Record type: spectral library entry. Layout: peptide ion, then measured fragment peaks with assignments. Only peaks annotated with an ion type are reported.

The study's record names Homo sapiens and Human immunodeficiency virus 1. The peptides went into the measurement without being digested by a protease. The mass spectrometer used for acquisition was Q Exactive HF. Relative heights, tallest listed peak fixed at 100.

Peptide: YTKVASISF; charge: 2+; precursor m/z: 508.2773
72.081	30	imm(V)
74.060	3	imm(T)
84.081	23	imm(K-NH3)
86.097	86	imm(L/I)
120.081	72	imm(F)
136.076	30	imm(Y)
166.086	100	y1
171.113	4	int VA
173.129	5	int SI-CO
201.123	6	int SI
235.108	9	y2-H2O
237.123	10	a2
253.118	73	y2
265.118	5	b2
474.271	2	b4-H2O
492.281	5	b4
563.318	4	b5
632.339	5	b6-H2O
650.351	9	b6
735.438	5	a7
745.423	3	b7-H2O
751.434	5	y7
763.434	5	b7
850.469	4	b8
Match probability: 0.99

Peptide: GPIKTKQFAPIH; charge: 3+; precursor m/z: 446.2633
101.071	19	imm(Q)
110.071	100	imm(H)
120.081	70	imm(F)
127.087	96	a2
155.082	74	b2
240.171	19	a3
268.166	17	b3
366.213	80	y3
437.250	43	y4
584.319	40	y5
941.518	23	y8
1069.613	98	y9
1182.699	46	y10
1279.751	48	y11
Match probability: 0.99

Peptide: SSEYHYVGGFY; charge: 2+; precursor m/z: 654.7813
102.055	8	imm(E)
110.071	10	imm(H)
120.081	100	imm(F)
136.076	90	imm(Y)
175.071	5	b2
177.102	5	int GF-CO
182.081	80	y1
205.097	4	int GF
235.144	2	int YV-CO
262.119	6	int GGF
263.139	2	int YV
286.103	2	b3-H2O
301.130	3	int YH
329.149	28	y2
464.193	3	int YHY
576.241	6	a5
586.226	2	b5-H2O
604.235	13	b5
739.303	7	a6
767.299	20	b6
838.373	4	a7
848.356	3	b7-H2O
866.367	17	b7
923.389	6	b8
952.418	3	a9
980.410	26	b9
1099.484	18	a10
1127.479	14	b10
Match probability: 0.99

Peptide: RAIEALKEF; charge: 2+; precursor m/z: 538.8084
84.044	8	imm(E-H2O)
84.081	40	imm(K-NH3)
86.096	95	imm(L/I)
102.055	8	imm(E)
120.081	68	imm(F)
166.086	8	y1
240.134	8	int KE-H2O
242.187	4	int LK
258.145	4	int KE
277.118	51	y2-H2O
295.129	4	y2
423.224	10	y3
470.272	11	b4
541.310	26	b5
626.399	28	a6
654.393	100	b6
765.462	4	b7-NH3
782.489	47	b7
883.530	10	a8
893.520	45	b8-H2O
911.532	89	b8
1076.610	80	precursor
Match probability: 0.99

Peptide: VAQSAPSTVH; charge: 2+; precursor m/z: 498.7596
70.065	57	imm(P)
72.081	83	imm(V)
74.060	22	imm(T)
84.044	21	imm(Q-NH3)
101.071	59	imm(Q)
110.071	43	imm(H)
143.118	44	a2
156.077	67	y1
171.113	41	b2
255.145	9	y2
287.135	5	int AQS
299.171	12	b3
385.208	13	int PSTV
443.225	10	y4
522.267	5	y5-H2O
540.277	100	y5
611.314	20	y6
698.346	36	y7
808.395	48	y8-H2O
809.377	12	y8-NH3
Match probability: 0.99

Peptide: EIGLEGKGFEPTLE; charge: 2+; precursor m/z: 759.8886
120.081	13	imm(F)
130.050	7	y1-H2O
143.118	12	int IG-CO
148.060	42	y1
171.113	25	int IG
181.097	33	int PT-H2O
199.108	23	int PT
215.139	100	a2
225.123	25	b2-H2O
243.134	31	b2
261.144	78	y2
282.145	13	b3-H2O
294.181	18	int PTL-H2O
300.155	29	b3
312.192	10	int PTL
334.140	9	int GFE
362.192	6	y3
385.244	10	a4
395.229	27	b4-H2O
413.239	8	b4
441.234	10	y4-H2O
459.245	93	y4
524.271	12	b5-H2O
542.280	6	b5
913.477	12	b9-H2O
931.487	19	b9
959.483	11	y9-H2O
977.492	37	y9
1042.518	50	b10-H2O
1060.530	68	b10
1088.524	12	y10-H2O
1106.536	31	y10
1240.620	44	b12-H2O
1258.631	34	b12
1276.642	39	y12
Match probability: 0.99